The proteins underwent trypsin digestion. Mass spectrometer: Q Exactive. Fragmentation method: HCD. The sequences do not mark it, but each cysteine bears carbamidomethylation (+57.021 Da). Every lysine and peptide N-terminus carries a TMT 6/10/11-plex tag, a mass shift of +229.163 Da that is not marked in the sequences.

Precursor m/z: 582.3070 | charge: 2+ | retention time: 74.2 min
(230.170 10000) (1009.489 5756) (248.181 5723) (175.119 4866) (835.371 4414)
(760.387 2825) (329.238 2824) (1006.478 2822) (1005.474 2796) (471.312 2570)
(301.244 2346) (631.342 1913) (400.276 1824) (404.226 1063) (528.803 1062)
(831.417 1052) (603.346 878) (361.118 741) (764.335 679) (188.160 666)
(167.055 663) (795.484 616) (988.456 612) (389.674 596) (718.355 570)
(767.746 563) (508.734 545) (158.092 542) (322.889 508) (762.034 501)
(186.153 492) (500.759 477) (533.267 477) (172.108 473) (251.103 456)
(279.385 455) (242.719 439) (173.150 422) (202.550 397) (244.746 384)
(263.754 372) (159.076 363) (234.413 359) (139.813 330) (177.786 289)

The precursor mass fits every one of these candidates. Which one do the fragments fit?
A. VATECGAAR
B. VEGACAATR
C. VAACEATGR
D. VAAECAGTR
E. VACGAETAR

C, which is VAACEATGR.

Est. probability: 0.99
Fragment assignments: 158.092 (y1-NH3), 175.119 (y1), 230.170 (tag ion), 301.244 (a1), 329.238 (b1), 361.118 (internal-ACE), 400.276 (b2), 404.226 (y4), 471.312 (b3), 533.267 (y5), 603.346 (a4), 631.342 (b4), 760.387 (b5), 764.335 (y7), 831.417 (b6), 835.371 (y8)